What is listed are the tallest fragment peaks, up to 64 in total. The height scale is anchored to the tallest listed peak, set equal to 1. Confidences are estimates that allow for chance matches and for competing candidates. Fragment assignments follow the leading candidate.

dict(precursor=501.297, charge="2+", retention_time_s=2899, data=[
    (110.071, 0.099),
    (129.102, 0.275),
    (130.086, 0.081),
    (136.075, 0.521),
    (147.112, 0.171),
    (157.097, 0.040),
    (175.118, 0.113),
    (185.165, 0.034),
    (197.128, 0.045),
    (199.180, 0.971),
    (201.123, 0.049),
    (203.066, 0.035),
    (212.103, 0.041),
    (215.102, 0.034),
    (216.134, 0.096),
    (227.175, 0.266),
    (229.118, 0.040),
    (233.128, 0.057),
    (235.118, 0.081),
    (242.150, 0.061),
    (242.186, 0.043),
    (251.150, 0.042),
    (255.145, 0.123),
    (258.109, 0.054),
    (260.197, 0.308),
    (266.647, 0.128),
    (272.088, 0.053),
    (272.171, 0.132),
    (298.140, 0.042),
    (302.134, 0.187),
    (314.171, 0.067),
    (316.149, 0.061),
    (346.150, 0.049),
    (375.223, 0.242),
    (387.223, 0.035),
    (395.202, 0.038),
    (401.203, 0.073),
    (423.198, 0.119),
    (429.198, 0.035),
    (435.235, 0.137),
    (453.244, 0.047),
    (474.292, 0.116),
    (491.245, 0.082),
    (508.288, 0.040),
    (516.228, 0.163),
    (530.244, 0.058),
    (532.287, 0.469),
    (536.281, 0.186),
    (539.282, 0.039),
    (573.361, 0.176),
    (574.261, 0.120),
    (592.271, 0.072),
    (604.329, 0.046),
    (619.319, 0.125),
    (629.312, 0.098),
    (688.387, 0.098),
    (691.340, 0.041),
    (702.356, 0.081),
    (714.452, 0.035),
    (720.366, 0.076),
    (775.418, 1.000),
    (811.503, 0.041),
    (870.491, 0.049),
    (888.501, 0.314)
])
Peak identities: 147.112 [y1], 260.197 [y2], 375.223 [y3], 474.292 [y4], 573.361 [y5], 688.387 [y6], 775.418 [y7], 888.501 [y8], 227.175 [b2], 129.102 [y1-H2O], 130.086 [y1-NH3], 242.186 [y2-H2O], 870.491 [y8-H2O], 199.180 [a2], 201.123 [int. LS], 203.066 [int. SD], 215.102 [int. DV], 229.118 [int. DL], 298.140 [int. LSD-H2O], 302.134 [int. SDV], 314.171 [int. DVV], 316.149 [int. LSD], 401.203 [int. SDVV], 429.198 [int. DVVD]
Ranking:
1. ILSDVVDLK (very high)
Matched intensity: 55% | Bond coverage: 8 of 8 | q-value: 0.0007 | Protein: Lectin (LE1, P05046) | Protein positions: 221-229 | Organism: Glycine max | Measured neutral mass: 1000.579 Da | Termini: one end was not made by the enzyme

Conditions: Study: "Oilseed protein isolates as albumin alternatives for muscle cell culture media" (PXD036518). The sample: organism: Glycine max; material: soybean protein isolate; extract: alkaline extraction, acid precipitation, soluble at pH 7.2, ultrafiltration 3 kDa. Digestion was done with trypsin. Peptides were fragmented with HCD and the spectra were recorded on Orbitrap Exploris 480.